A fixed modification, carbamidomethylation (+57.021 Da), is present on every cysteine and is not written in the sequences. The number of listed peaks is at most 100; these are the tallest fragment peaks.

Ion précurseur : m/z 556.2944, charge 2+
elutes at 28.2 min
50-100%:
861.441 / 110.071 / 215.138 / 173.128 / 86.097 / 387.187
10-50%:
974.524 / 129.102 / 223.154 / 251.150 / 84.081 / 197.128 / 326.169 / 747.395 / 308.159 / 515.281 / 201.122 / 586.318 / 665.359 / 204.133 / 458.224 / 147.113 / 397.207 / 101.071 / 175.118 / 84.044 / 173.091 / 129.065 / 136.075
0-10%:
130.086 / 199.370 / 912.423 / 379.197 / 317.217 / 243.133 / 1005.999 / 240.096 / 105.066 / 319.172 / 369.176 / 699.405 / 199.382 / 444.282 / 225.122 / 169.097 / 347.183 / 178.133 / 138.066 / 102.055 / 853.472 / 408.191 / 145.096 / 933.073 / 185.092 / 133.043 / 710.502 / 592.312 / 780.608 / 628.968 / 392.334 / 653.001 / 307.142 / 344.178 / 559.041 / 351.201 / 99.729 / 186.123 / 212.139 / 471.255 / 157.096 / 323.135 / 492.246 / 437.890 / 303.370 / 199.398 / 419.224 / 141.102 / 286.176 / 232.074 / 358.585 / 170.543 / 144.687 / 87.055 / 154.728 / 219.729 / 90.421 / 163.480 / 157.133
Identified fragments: y(1) +R 175.118, y(3) +SG 319.172, y(7) 747.395, y(8) +N 861.441, y(9) +L 974.524, b(2) +HL 251.150, b(3)-H2O 347.183, a(2) 223.154, imm(E-H2O) 84.044, imm(L/I) 86.097, imm(N) 87.055, imm(E) 102.055, imm(H) 110.071
Possible sequences: {"HLNSLVESGR": 0.98}
Theoretical neutral mass: 1110.5782 Da
Bonds covered: 5 of 9
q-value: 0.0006
From protein: Universal stress protein G, putative (G4LZI3)
Residues: 90-99

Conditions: Biological source: Schistosoma mansoni. The proteins underwent trypsin digestion. Source instrument: Q Exactive HF.